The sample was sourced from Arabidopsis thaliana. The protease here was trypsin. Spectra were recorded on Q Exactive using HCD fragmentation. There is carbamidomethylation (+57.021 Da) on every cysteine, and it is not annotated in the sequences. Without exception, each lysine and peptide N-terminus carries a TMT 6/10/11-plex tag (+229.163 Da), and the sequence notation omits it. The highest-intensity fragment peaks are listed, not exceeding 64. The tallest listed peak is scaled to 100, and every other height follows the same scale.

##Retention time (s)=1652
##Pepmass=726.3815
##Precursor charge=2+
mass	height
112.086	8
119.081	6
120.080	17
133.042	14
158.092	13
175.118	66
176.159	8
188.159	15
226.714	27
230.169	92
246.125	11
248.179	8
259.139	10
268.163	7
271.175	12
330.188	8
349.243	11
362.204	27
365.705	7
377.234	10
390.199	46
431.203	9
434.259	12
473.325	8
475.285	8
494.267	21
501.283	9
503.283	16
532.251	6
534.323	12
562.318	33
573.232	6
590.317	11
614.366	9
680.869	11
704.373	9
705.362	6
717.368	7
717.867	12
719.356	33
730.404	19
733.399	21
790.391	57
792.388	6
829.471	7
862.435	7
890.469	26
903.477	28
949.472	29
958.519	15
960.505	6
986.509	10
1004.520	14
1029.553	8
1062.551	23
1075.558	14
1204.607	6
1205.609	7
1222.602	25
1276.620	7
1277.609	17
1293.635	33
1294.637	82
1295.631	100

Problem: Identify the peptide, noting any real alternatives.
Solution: {"CISEALTCLR": "99%"}

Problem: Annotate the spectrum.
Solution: immonium R-NH3 at 112.086, immonium C(cam) at 133.042, y1-NH3 at 158.092, y1 at 175.118, intact tag at 230.169, y2-NH3 at 271.175, a1 at 362.204, b1 at 390.199, y3-NH3 at 431.203, a2 at 475.285, b2 at 503.283, y4-NH3 at 532.251, a3 at 562.318, b3 at 590.317, p-H2O++ at 717.368, p-NH3++ at 717.867, b4 at 719.356, y6 at 733.399, b5 at 790.391, y7 at 862.435, b6 at 903.477, y8 at 949.472, b7-H2O at 986.509, b7 at 1004.520, y9 at 1062.551

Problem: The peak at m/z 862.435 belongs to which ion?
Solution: The identity of the m/z 862.435 peak is y7: the last 7 residues (EALTCLR), charge 1+.

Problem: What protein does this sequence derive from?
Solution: Pentatricopeptide repeat-containing protein At1g02150 (At1g02150, Q8LPS6), residues 430 to 439 (other genes whose proteins hold it: 2).

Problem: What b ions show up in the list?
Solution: b1, b2, b3, b4, b5, b6 and b7.